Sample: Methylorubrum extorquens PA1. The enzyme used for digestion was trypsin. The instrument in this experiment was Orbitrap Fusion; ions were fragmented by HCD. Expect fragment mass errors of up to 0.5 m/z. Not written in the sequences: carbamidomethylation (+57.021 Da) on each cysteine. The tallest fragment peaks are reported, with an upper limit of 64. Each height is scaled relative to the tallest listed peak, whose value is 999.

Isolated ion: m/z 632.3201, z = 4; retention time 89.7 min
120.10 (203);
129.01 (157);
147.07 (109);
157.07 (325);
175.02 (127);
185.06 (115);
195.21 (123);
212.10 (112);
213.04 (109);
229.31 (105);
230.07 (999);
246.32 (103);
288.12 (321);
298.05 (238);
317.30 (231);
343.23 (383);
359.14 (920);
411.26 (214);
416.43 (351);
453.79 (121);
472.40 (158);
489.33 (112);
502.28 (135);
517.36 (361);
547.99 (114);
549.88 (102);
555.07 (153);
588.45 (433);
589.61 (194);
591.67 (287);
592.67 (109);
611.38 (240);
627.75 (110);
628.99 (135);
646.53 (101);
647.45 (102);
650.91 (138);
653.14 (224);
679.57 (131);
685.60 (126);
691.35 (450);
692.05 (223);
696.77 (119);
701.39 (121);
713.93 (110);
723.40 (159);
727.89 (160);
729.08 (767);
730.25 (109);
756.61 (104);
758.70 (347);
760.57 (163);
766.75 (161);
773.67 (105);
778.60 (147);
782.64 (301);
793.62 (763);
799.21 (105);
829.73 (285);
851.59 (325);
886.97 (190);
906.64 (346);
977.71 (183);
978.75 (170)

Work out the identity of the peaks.
175.02 = y1, 246.32 = y2, 317.30 = y3, 416.43 = y4, 517.36 = y5, 588.45 = y6, 701.39 = y7, 758.70 = y8, 829.73 = y9, 696.77 = y14 2+, 782.64 = y16 2+, 591.67 = y18 3+, 691.35 = y21 3+, 729.08 = y22 3+, 230.07 = b2, 343.23 = b3, 157.07 = y1-H2O, 212.10 = b2-H2O, 120.10 = Imm-F, 589.61 = y6 isotope

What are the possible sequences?
* DNLLDAIAHGDGDKDFAGLATVAAR - 0.99